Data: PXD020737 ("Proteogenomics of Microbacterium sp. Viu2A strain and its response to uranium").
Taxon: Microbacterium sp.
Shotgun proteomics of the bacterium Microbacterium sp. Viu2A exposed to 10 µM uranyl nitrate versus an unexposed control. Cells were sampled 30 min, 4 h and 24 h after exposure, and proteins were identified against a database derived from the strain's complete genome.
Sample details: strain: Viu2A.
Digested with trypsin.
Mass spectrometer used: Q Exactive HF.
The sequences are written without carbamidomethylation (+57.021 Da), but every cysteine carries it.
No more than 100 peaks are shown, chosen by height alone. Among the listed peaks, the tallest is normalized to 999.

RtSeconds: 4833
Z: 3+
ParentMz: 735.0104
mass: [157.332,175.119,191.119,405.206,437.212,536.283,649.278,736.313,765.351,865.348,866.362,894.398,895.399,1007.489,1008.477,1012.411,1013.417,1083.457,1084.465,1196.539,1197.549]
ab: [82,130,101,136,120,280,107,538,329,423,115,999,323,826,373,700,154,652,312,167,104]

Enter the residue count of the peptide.
The peptide is 19 residues long.

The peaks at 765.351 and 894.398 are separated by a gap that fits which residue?
The separation is 129.047, consistent with glutamate (E) at residue mass 129.043.

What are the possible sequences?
{"HAEVVNDEIIAFESEDTER": "99%"}

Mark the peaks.
m/z 175.12: y1
m/z 405.21: y3
m/z 649.28: y5
m/z 865.35: y7
m/z 1012.41: y8
m/z 1083.46: y9
m/z 1196.54: y10
m/z 437.21: b4
m/z 536.28: b5
m/z 765.35: b7
m/z 894.40: b8
m/z 1007.49: b9
m/z 895.40: b8 iso1
m/z 1013.42: y8 iso1
m/z 1084.47: y9 iso1
m/z 1197.55: y10 iso1

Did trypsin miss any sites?
None present.

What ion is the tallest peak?
mz=894.398; ion=b8; description=the first 8 residues (HAEVVNDE), charge 1+

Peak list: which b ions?
b4, b5, b7, b8 and b9.